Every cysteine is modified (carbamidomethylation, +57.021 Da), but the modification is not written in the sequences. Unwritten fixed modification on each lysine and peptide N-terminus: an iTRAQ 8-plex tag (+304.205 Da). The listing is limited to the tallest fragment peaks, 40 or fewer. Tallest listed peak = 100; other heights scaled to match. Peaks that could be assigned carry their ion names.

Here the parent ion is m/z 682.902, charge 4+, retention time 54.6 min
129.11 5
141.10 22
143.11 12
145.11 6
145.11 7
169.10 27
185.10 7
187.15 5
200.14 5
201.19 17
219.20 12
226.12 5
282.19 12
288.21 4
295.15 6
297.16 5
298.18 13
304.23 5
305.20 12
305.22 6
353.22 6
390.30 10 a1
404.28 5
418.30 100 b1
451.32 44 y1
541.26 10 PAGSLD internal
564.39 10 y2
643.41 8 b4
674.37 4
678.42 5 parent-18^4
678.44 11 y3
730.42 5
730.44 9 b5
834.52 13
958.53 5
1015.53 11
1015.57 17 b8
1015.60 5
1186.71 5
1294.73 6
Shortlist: {"IPAGSLDGLTTIVPALAGVNIK": "probable, 90%"}
Modifications: only the fixed ones
Elemental formula: C110[13C]14H214N30[15N]2O35
Precursor neutral mass: 2727.579 Da

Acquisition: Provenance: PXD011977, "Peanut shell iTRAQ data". Sample from Arachis hypogaea. Sample conditions: run type: fraction series; material: shell; extract: high-pH reversed-phase peptide fraction; itraq channels: mixed treatment conditions. Digestion was done with trypsin. These spectra were measured on TripleTOF 5600.